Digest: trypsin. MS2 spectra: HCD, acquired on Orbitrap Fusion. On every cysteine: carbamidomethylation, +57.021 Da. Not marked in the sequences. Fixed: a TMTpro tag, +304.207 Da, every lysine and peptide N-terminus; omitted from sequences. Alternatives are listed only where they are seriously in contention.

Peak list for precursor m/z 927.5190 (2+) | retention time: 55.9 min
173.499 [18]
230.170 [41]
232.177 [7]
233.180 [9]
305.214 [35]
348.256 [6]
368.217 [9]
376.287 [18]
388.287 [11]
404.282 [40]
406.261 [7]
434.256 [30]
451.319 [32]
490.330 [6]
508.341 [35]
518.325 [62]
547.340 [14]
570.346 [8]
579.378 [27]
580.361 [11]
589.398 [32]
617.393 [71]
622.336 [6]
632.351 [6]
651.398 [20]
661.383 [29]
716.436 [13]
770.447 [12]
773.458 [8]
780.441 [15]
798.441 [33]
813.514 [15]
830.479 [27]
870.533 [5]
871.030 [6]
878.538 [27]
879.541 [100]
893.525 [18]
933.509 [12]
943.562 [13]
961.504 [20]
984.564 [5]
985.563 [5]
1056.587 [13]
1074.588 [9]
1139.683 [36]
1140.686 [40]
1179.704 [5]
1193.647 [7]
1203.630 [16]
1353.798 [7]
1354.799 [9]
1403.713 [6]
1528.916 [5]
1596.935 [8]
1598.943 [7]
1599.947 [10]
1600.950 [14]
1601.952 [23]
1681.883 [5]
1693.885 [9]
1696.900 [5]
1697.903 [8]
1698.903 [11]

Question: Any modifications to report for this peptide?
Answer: No, none to report.

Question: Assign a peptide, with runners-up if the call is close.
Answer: {"ELNHYLEAEK": "almost certain, 99%"}

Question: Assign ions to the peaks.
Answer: 451.32: y1, 580.36: y2, 651.40: y3, 780.44: y4, 893.53: y5, 1056.59: y6, 1193.65: y7, 434.26: b1, 547.34: b2, 661.38: b3, 798.44: b4, 961.50: b5, 1074.59: b6, 1203.63: b7, 1403.71: b9, 406.26: a1, 770.45: a4, 933.51: a5, 305.21: cleaved tag

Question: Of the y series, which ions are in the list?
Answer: y1, y2, y3, y4, y5, y6 and y7.

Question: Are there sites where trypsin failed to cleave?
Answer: No, none.